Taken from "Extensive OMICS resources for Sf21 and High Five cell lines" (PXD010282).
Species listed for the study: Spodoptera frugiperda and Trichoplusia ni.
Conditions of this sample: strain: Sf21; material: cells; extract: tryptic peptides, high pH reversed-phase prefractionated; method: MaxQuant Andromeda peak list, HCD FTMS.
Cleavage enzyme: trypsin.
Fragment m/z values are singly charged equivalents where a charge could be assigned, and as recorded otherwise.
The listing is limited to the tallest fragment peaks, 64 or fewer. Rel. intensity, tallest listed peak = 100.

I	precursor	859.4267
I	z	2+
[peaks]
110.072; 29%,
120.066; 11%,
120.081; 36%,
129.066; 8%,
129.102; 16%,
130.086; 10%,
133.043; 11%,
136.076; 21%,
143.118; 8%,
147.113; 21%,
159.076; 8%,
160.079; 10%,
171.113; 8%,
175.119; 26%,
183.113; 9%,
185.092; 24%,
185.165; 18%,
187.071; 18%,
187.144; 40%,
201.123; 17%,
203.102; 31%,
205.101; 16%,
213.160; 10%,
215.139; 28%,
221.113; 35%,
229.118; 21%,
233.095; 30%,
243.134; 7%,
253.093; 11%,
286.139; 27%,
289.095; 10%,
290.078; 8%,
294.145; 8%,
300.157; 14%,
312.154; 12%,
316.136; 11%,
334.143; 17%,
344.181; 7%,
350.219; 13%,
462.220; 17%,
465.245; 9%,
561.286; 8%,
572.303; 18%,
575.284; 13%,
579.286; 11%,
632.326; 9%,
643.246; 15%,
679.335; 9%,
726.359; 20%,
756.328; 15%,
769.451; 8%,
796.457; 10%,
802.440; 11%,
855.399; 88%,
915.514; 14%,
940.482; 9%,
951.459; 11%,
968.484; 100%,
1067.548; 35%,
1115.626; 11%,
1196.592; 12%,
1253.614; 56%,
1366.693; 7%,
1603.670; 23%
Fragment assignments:
120.066: y_1 +T
221.113: y_2 +T
213.160: b_2 +VI
350.219: b_3 +H
465.245: b_4 +D
579.286: b_5 +N
726.359: b_6 +F
855.399: b_7 +E
968.484: b_8 +I
1067.548: b_9 +V
1196.592: b_10 +E
1253.614: b_11 +G
1366.693: b_12 +L
203.102: y_2-18
334.143: y_3-18
951.459: b_8-17
185.165: a_2
940.482: a_8
143.118: int GL-28
159.076: int EG-28
171.113: int GL
187.071: int EG
201.123: int VE-28
205.101: int MT-28
215.139: int EI-28
229.118: int VE
233.095: int MT
243.134: int EI
253.093: int HD
286.139: int VEG
300.157: int EGL
110.072: Imm-H
120.081: Imm-F
Peptide: VIHDNFEIVEGLMTT
Assignment confidence: firm, 99%
Chemical formula: C76H120N18O25S | Theoretical neutral mass: 1716.8393 Da | Share of listed intensity explained: 64% | Cleavages seen: 13 of 14 | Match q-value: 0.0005 | Stretches of unproven order: V1-I2